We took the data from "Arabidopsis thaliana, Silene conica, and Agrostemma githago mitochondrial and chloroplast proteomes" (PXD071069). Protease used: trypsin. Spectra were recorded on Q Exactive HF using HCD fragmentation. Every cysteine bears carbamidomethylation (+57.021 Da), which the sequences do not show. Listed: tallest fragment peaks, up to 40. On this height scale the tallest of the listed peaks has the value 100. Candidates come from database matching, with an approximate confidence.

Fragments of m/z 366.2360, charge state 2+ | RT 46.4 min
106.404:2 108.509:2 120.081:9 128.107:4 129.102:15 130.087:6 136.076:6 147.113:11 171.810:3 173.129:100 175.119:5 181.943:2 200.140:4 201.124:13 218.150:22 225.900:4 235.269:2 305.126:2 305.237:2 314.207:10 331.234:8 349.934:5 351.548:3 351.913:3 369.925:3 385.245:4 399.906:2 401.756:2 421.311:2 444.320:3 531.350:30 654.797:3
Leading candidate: SISLIAK
Probability: 98%
Modifications: none | Error: -2.0 ppm | Intensity explained: 77% | Backbone bonds with an ion: 5 of 6 | Neutral mass: 730.457 Da
Labelled peaks:
129.102: y1-H2O
130.087: y1-NH3
147.113: y1
173.129: a2
200.140: y2-H2O
201.124: b2
218.150: y2
314.207: y3-NH3
331.234: y3
385.245: internal SLIA
444.320: y4
531.350: y5